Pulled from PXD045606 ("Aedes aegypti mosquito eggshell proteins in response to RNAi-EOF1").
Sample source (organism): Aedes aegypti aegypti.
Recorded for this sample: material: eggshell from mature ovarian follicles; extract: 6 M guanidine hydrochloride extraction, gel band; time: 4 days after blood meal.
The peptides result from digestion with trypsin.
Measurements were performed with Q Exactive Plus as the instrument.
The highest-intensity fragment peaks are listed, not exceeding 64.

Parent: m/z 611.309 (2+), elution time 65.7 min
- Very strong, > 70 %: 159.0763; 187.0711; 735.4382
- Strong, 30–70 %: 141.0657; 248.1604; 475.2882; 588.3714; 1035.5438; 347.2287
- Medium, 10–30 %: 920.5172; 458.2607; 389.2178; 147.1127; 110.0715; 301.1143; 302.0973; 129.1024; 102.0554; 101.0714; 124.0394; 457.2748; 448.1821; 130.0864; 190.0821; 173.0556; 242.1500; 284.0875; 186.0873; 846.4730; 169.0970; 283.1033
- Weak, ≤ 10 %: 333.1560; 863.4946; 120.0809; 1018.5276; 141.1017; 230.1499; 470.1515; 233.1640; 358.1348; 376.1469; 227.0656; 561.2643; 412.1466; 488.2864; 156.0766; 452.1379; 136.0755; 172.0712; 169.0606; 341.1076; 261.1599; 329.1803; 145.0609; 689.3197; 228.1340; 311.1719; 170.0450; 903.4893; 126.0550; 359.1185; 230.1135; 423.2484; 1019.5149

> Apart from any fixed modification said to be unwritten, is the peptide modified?
Nope.

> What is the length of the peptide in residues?
11 residues.

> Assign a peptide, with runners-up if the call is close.
GEDGQFIQVTK 0.99

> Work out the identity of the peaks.
a2 at 159.0763; b2 at 187.0711; y6 at 735.4382; y2 at 248.1604; y4 at 475.2882; y5 at 588.3714; y9 at 1035.5438; y3 at 347.2287; y8 at 920.5172; y4-NH3 at 458.2607; internal-QFI at 389.2178; y1 at 147.1127; internal-DGQ at 301.1143; b3 at 302.0973; y1-H2O at 129.1024; immonium E at 102.0554; immonium Q at 101.0714; y4-H2O at 457.2748; internal-DGQF at 448.1821; y1-NH3 at 130.0864; internal-DG at 173.0556; internal-IQ at 242.1500; b3-H2O at 284.0875; internal-GQ at 186.0873; y7-NH3 at 846.4730; internal-GQF at 333.1560; y7 at 863.4946; immonium F at 120.0809; y9-NH3 at 1018.5276; y2-H2O at 230.1499; b5-NH3 at 470.1515; internal-FI-CO at 233.1640; internal-FIQV at 488.2864; b2-H2O at 169.0606; b4-H2O at 341.1076; internal-FI at 261.1599; internal-QVT at 329.1803; internal-DG-CO at 145.0609; internal-QV at 228.1340; internal-QVT-H2O at 311.1719; y8-NH3 at 903.4893; b4 at 359.1185; y7-H2O²⁺ at 423.2484

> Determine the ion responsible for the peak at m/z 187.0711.
The annotation at m/z 187.0711 is b2, which stands for the first 2 residues (GE), charge 1+.